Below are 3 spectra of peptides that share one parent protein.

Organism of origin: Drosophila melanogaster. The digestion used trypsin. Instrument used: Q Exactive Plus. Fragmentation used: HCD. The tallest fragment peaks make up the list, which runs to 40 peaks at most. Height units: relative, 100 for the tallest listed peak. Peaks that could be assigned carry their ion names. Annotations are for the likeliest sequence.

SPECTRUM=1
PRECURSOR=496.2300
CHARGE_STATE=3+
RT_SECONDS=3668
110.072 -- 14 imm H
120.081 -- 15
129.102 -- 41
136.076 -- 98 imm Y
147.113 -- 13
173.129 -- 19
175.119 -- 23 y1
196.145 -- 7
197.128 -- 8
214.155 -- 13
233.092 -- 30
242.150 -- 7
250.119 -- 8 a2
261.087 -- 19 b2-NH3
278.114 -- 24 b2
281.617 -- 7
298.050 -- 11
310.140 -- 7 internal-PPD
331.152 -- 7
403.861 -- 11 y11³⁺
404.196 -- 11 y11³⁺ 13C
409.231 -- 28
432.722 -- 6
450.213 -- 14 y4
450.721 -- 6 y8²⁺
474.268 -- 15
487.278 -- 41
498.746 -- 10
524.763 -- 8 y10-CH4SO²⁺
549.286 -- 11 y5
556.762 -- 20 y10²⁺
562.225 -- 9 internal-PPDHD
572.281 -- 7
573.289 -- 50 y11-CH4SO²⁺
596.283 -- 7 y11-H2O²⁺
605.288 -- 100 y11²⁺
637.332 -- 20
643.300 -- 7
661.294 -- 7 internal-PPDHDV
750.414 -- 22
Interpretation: YNPPDHDVVAM(ox)GR - 0.99

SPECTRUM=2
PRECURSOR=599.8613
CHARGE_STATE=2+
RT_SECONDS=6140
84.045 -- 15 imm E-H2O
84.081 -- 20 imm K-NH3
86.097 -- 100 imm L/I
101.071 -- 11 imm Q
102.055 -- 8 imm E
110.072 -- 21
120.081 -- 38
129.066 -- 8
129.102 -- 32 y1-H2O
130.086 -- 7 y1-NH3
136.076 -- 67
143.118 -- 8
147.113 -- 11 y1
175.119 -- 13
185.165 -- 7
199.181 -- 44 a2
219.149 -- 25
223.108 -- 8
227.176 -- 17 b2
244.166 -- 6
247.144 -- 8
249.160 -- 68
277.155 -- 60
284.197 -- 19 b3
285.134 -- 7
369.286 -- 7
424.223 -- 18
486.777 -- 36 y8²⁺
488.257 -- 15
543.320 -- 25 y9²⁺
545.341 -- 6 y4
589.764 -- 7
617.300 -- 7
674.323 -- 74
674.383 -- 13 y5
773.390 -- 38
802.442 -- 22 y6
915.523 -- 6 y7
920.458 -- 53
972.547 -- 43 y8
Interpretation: LLGLQEEIRK - 0.99
Likely also present: YLFVGEGQQR, 2+, precursor 598.81. Ions: y1 175.119, b2 277.155, b3 424.223, y4 488.257, y5 617.300, y6 674.323, y7 773.390, y8 920.458

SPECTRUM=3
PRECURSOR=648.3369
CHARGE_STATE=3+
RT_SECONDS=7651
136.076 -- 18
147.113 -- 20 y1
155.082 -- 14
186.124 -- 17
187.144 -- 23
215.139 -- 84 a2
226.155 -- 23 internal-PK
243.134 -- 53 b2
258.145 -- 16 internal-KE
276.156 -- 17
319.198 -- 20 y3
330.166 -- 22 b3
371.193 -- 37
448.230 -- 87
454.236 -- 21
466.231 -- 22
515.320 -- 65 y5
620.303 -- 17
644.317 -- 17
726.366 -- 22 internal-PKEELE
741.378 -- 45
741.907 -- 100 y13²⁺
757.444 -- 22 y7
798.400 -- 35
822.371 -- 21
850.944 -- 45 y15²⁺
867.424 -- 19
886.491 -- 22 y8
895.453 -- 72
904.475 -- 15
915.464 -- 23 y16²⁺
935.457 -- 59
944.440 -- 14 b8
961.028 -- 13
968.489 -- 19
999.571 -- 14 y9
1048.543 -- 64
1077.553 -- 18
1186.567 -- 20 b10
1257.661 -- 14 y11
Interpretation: IESMPKEELELEPVTAK - 0.99

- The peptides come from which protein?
  Homeotic protein female sterile (fs(1)h, P13709).